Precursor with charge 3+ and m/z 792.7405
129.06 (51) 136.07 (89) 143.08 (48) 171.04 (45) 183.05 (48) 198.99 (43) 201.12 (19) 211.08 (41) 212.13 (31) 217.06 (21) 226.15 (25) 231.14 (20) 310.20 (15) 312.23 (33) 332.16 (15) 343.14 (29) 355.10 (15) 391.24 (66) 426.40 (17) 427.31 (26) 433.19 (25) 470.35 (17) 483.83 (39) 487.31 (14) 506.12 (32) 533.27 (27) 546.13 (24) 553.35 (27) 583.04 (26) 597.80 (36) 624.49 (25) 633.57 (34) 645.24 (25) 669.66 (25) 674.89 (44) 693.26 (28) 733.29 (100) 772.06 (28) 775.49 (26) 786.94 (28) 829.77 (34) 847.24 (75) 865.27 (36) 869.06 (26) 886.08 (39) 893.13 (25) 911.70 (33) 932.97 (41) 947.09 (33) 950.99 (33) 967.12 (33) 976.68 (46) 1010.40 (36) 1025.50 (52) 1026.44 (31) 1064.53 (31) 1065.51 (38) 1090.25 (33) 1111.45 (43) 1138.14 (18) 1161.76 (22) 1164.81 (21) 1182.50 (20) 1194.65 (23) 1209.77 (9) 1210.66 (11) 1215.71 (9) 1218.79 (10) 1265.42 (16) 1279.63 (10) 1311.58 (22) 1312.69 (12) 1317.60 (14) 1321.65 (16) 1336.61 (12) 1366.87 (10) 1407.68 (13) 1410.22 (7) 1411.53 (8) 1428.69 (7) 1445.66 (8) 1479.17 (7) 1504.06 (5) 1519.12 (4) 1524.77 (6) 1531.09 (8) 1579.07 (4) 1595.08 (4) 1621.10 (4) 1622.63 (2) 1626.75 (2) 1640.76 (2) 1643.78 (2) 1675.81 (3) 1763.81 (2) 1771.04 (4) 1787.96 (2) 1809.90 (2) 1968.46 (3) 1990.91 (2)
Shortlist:
1) TPQVGDRVLVEATYNPNMPFK (0.99)
Calculated mass: 2375.1944 Da
Precursor error: +2.2 ppm
Bond coverage: 13 of 20
Precursor neutral mass: 2375.200 Da
Residues the ladder does not order: V4-R7, P16-M18, P19-K21
Ion assignments: {"y6": 733.29, "Y immonium": 136.07, "y7": 847.24, "y3": 391.24, "y18^2": 1025.50, "y1-H2O": 129.06, "a2": 171.04, "b13-H2O^2": 674.89, "y9": 1111.45, "b2": 198.99, "b9^2": 483.83, "b10": 1065.51, "b11^2": 597.80, "y8": 1010.40, "b12^2": 633.57, "parent-H2O^3": 786.94, "b10^2": 533.27, "b8^2": 427.31, "b12-H2O^2": 624.49, "b11": 1194.65, "y11": 1311.58, "y10": 1182.50, "y20^2": 1138.14, "y11+i": 1312.69, "b15-NH3": 1626.75, "b15": 1643.78, "y14": 1622.63}

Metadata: Species: Mus musculus. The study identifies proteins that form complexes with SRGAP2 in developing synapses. Experimental condition: strain: Swiss; material: brain synaptic membrane fraction; time: postnatal day 15; extract: co-immunoprecipitation, on-bead tryptic digest. Proteins were digested with trypsin. Fragmentation by HCD; spectra measured on Orbitrap Fusion. Expect fragment mass errors of up to 0.5 m/z.